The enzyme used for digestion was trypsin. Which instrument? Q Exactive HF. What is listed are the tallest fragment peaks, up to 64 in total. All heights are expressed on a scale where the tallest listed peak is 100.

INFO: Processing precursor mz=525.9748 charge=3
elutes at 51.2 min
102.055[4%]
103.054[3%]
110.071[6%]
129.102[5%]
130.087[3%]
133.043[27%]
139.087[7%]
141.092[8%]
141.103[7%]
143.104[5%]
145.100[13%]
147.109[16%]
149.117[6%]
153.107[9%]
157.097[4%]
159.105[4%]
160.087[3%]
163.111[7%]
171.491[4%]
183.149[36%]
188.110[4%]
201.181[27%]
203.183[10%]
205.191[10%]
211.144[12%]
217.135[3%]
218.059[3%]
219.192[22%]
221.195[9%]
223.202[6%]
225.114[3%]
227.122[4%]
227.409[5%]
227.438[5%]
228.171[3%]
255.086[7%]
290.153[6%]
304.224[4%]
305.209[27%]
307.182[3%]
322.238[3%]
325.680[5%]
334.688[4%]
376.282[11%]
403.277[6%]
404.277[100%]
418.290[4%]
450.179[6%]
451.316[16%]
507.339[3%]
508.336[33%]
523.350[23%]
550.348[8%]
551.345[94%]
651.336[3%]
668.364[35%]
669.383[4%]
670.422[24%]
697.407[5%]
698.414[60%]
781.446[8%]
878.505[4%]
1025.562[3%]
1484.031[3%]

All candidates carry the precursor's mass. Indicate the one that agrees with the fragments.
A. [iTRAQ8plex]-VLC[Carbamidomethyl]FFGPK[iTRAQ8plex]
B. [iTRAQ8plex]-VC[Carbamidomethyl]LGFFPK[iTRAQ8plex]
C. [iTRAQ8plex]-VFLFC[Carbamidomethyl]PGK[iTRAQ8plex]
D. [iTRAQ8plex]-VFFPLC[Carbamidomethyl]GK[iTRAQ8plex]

Which one? D, [iTRAQ8plex]-VFFPLC[Carbamidomethyl]GK[iTRAQ8plex].

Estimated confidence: 99%
Annotation: 133.04 is immonium C(cam) | 183.15 is int PL-CO | 211.14 is int PL | 218.06 is int C[Carbamidomethyl]G | 305.21 is cleaved tag | 334.69 is y3(2+) | 376.28 is a1 | 404.28 is b1 | 451.32 is y1 | 508.34 is y2 | 523.35 is a2 | 551.35 is b2 | 651.34 is y3-NH3 | 668.36 is y3 | 670.42 is a3 | 698.41 is b3 | 781.45 is y4 | 878.51 is y5 | 1025.56 is y6